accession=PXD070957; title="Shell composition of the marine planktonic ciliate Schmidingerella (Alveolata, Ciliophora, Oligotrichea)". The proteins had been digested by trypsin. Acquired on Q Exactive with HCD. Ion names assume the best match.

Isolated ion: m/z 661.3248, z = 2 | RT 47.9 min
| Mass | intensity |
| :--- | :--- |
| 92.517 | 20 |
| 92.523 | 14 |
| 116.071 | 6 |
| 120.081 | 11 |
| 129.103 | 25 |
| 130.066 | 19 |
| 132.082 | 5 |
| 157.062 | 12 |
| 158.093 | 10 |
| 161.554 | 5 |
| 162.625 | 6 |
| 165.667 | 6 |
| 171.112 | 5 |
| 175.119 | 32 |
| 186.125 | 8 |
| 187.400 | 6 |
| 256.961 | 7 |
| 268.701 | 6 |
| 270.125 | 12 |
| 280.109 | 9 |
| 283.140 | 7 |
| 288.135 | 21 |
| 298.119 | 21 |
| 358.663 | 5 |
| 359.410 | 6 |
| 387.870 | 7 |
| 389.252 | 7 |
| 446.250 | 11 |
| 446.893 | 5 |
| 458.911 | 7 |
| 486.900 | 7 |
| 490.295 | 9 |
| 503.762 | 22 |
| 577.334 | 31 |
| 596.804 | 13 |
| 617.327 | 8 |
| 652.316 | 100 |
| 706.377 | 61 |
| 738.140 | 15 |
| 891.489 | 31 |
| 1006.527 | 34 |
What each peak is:
175.119: y1 +R
389.252: y3 +IT
490.295: y4 +T
577.334: y5 +S
706.377: y6 +E
891.489: y8 +GK
446.250: y8(2+)
1006.527: y9 +D
503.762: y9(2+)
596.804: y10(2+) +W
158.093: y1-NH3
298.119: b2-H2O
288.135: a2
652.316: precursor-H2O(2+)
186.125: internal GK
Sequence: EWDGKESTITR (0.99)
Modifications: none | Molecular formula: C56H88N16O21 | Precursor mass error: +3.1 ppm | Explained intensity: 63% | Observed mass: 1320.635 Da | Order taken from the database: G4-K5, I9-T10